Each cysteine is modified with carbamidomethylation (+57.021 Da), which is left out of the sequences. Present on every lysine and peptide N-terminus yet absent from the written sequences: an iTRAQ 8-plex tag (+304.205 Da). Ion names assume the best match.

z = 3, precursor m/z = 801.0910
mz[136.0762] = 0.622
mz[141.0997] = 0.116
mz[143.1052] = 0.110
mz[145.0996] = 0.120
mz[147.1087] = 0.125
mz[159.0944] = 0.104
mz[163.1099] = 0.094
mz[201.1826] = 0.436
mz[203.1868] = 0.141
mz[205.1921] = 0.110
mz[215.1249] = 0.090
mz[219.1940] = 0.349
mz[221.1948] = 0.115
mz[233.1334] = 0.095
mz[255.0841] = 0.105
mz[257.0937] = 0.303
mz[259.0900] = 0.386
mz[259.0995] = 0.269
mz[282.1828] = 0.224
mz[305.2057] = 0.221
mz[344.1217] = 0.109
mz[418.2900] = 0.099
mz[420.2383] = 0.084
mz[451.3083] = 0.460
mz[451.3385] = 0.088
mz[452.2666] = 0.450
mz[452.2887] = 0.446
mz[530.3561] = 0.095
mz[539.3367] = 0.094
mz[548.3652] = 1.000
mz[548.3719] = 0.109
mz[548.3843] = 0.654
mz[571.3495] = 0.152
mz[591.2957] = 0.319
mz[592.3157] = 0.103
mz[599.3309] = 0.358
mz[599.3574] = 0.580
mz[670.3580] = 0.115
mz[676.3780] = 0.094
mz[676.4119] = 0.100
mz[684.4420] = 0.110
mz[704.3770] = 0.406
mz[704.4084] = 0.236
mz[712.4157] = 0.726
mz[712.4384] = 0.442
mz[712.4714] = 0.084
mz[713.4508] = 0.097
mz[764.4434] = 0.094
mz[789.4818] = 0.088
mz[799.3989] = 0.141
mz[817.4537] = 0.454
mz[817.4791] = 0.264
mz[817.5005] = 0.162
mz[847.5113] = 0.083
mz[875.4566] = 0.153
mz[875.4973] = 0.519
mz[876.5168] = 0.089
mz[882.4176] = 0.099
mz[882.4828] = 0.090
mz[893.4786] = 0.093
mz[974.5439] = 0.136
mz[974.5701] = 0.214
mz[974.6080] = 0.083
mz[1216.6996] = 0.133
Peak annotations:
136.0762  Imm-Y
452.2887  b1
548.3719  y2
571.3495  a2
599.3574  b2
684.4420  a3
712.4384  b3
764.4434  y4
875.4973  b4
893.4786  y5
974.5701  b5
Sequence: FFIYVQNYEETDPK
Posterior probability: 0.99
Modifications: only the fixed ones
Chemical formula: C99[13C]14H165N23[15N]2O32
Backbone bonds with an ion: 8 of 13
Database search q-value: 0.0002
From protein: Guanosine nucleotide diphosphate dissociation inhibitor (Ahy_B03g062363, A0A444ZU42)
Taxon: Arachis hypogaea

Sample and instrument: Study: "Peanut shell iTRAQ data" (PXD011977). The sample is from Arachis hypogaea. The digesting enzyme was trypsin. Analysis was carried out on TripleTOF 5600.